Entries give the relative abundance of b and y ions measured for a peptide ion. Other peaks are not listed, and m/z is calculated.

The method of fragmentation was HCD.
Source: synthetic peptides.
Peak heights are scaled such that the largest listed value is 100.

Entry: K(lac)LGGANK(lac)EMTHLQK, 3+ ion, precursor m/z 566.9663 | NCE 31
138.089 (2%) <y2 2+>, 147.113 (100%) <y1>, 275.171 (15%) <y2>, 314.207 (7%) <b2>, 371.229 (13%) <b3>, 379.205 (5%) <y6 2+>, 388.255 (15%) <y3>, 407.227 (13%) <b7 2+>,
443.726 (5%) <y7 2+>, 499.287 (80%) <b5>, 543.784 (11%) <y8 2+>, 600.806 (2%) <y9 2+>, 626.362 (24%) <y5>, 636.324 (23%) <y10 2+>, 693.346 (15%) <y12 2+>, 749.888 (10%) <y13 2+>,
757.403 (13%) <y6>, 813.446 (4%) <b7>, 886.445 (15%) <y7>, 942.489 (5%) <b8>, 1086.561 (8%) <y8>

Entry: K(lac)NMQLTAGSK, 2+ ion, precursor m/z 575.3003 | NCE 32
147.113 (83%) <y1>, 232.129 (4%) <y5 2+>, 234.145 (30%) <y2>, 291.166 (12%) <y3>, 362.203 (18%) <y4>, 430.221 (2%) <b7 2+>, 446.207 (11%) <b3>, 463.251 (26%) <y5>,
502.247 (2%) <b9 2+>, 576.335 (100%) <y6>, 704.394 (11%) <y7>, 788.397 (3%) <b6>, 835.434 (33%) <y8>, 916.456 (4%) <b8>, 949.477 (39%) <y9>

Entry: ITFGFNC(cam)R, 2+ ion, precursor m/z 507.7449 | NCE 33
175.119 (10%) <y1>, 215.139 (16%) <b2>, 298.634 (2%) <y4 2+>, 335.150 (3%) <y2>, 400.679 (5%) <y6 2+>, 449.193 (11%) <y3>, 596.261 (19%) <y4>, 653.282 (76%) <y5>,
800.351 (100%) <y6>, 901.398 (43%) <y7>

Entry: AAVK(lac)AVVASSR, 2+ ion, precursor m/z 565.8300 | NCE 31
143.081 (15%) <b2>, 175.119 (17%) <y1>, 242.150 (21%) <b3>, 257.155 (1%) <b5 2+>, 262.151 (3%) <y2>, 345.201 (1%) <y7 2+>, 349.183 (12%) <y3>, 420.220 (23%) <y4>,
442.266 (12%) <b4>, 445.259 (14%) <y8 2+>, 494.793 (9%) <y9 2+>, 513.303 (11%) <b5>, 519.289 (37%) <y5>, 612.372 (5%) <b6>, 618.357 (37%) <y6>, 689.394 (100%) <y7>,
711.440 (1%) <b7>, 782.477 (1%) <b8>, 869.509 (1%) <b9>, 889.510 (38%) <y8>, 988.579 (9%) <y9>, 1059.616 (1%) <y10>

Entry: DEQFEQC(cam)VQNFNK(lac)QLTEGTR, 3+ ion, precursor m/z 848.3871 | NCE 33
175.119 (78%) <y1>, 245.077 (52%) <b2>, 333.188 (56%) <y3>, 373.135 (71%) <b3>, 462.231 (37%) <y4>, 520.204 (26%) <b4>, 563.278 (100%) <y5>, 649.246 (12%) <b5>,
676.362 (80%) <y6>, 754.379 (6%) <y12 2+>, 777.305 (10%) <b6>, 804.421 (89%) <y7>, 1004.537 (50%) <y8>, 1118.580 (71%) <y9>, 1265.648 (28%) <y10>, 1379.691 (32%) <y11>,
1507.750 (15%) <y12>

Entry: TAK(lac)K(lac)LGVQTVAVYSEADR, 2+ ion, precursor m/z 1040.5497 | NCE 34
175.119 (43%) <y1>, 290.146 (3%) <y2>, 361.183 (7%) <y3>, 373.208 (41%) <b3>, 490.226 (3%) <y4>, 573.324 (17%) <b4>, 577.258 (19%) <y5>, 686.408 (5%) <b5>,
740.321 (31%) <y6>, 743.430 (6%) <b6>, 839.389 (14%) <y7>, 842.498 (4%) <b7>, 910.427 (29%) <y8>, 1009.495 (16%) <y9>, 1110.543 (27%) <y10>, 1238.601 (52%) <y11>,
1337.670 (16%) <y12>, 1394.691 (100%) <y13>, 1507.775 (66%) <y14>, 1707.891 (21%) <y15>

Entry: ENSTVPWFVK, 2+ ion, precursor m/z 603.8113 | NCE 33
147.113 (10%) <y1>, 244.093 (8%) <b2>, 246.181 (6%) <y2>, 331.125 (1%) <b3>, 338.694 (4%) <y5 2+>, 388.229 (1%) <y6 2+>, 393.250 (24%) <y3>, 579.329 (8%) <y4>,
676.382 (100%) <y5>, 775.450 (16%) <y6>, 876.498 (8%) <y7>, 963.530 (14%) <y8>, 1077.573 (1%) <y9>

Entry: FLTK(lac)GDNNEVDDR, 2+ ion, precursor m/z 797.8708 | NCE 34
175.119 (22%) <y1>, 261.160 (22%) <b2>, 290.146 (34%) <y2>, 362.207 (7%) <b3>, 405.173 (14%) <y3>, 504.241 (12%) <y4>, 562.324 (1%) <b4>, 617.271 (8%) <y10 2+>,
633.284 (6%) <y5>, 667.795 (3%) <y11 2+>, 747.327 (8%) <y6>, 861.370 (23%) <y7>, 976.397 (14%) <y8>, 1033.418 (100%) <y9>, 1233.534 (29%) <y10>, 1334.582 (38%) <y11>,
1447.666 (1%) <y12>

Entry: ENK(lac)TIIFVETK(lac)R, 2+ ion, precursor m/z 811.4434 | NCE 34
175.119 (14%) <y1>, 244.093 (3%) <b2>, 375.235 (3%) <y2>, 444.209 (22%) <b3>, 476.283 (15%) <y3>, 545.257 (4%) <b4>, 605.325 (21%) <y4>, 658.341 (2%) <b5>,
704.394 (26%) <y5>, 771.425 (1%) <b6>, 851.462 (78%) <y6>, 964.546 (100%) <y7>, 1077.630 (45%) <y8>, 1178.678 (48%) <y9>, 1378.794 (6%) <y10>

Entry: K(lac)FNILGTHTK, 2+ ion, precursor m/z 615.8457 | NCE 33
147.113 (100%) <y1>, 248.160 (15%) <y2>, 462.235 (20%) <b3>, 542.793 (44%) <b9 2+>, 543.289 (23%) <y5>, 575.319 (12%) <b4>, 656.373 (20%) <y6>, 688.403 (22%) <b5>,
745.424 (17%) <b6>, 769.457 (14%) <y7>, 883.500 (28%) <y8>, 983.531 (10%) <b8>, 1030.568 (12%) <y9>